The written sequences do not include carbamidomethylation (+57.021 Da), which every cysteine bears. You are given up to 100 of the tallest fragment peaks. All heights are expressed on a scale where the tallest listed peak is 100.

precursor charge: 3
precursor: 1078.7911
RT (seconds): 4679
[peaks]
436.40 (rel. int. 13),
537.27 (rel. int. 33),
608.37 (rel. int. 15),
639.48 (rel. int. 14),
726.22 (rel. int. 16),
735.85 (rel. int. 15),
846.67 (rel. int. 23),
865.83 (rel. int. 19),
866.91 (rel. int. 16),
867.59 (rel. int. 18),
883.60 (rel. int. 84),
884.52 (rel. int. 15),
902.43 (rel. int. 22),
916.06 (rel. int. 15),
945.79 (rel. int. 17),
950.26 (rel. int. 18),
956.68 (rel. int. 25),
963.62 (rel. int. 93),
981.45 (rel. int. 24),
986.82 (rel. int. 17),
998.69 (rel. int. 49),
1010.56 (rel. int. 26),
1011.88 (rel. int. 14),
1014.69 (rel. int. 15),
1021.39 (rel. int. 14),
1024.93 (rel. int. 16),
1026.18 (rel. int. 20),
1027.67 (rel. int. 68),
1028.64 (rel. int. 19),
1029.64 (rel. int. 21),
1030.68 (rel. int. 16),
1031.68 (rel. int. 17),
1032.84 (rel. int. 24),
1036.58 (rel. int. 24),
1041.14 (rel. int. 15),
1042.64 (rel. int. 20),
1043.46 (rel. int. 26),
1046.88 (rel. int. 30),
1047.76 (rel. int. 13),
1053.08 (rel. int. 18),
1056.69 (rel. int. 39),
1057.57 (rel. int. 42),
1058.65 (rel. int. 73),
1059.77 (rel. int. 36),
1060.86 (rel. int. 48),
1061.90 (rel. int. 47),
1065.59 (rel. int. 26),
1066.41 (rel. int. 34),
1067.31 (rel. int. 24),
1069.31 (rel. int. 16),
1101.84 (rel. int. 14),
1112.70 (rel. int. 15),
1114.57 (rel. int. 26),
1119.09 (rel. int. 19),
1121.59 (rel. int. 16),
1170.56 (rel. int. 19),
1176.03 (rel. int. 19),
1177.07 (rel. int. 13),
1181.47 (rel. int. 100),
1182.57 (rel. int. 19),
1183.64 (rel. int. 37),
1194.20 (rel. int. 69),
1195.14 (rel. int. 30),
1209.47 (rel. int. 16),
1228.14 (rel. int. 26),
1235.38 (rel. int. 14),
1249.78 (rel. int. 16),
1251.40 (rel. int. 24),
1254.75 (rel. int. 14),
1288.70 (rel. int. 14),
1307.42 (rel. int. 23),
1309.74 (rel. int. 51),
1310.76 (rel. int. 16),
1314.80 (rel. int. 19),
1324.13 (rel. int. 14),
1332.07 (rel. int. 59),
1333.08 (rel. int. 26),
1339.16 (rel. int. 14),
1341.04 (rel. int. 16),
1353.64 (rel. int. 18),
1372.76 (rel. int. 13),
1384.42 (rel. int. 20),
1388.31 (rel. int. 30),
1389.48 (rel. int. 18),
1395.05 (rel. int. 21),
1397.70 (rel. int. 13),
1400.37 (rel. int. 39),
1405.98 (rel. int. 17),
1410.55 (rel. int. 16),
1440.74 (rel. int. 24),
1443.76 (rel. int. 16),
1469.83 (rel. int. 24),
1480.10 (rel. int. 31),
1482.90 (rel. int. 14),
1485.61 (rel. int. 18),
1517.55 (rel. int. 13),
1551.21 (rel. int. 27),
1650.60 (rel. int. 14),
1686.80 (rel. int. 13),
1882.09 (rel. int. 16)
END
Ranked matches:
1) QFASWFDEAVQCPDIGEANAMCVATCTR: high, 99%
PTMs: only the fixed ones
Elemental formula: C136H204N38O46S4
Theoretical neutral mass: 3233.3675 Da
Precursor neutral mass: 3233.351 Da
Order not shown by the fragments: Q1-E8, A9-V10, P13-I15, G16-E17, N19-A20, C22-V23, C26-R28
Assignments: y3+ 436.40 | y4+ 537.27 | y5+ 608.37 | y7+ 867.59 | y16++ 883.60 | y17++ 963.62 | y8+ 998.69 | y18++ 1027.67 | b9-NH3+ 1065.59 | y20++ 1112.70 | b20++ 1119.09 | b10+ 1181.47 | b10+ isotope 1182.57 | y10+ 1183.64 | y11+ 1254.75 | b11+ 1309.74 | b11+ isotope 1310.76 | b25++ 1400.37 | y13+ 1440.74 | b12+ 1469.83 | y26++ or b26++ 1480.10

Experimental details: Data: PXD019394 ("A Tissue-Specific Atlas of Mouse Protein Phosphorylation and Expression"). The origin of the sample is Mus musculus. Conditions of this sample: run type: fraction series; material: brain; extract: whole proteome, in-gel tryptic digest; fraction: 10. The protease here was trypsin. Recorded with CID fragmentation (instrument: LTQ Orbitrap). Fragment m/z values are accurate only to about 0.5.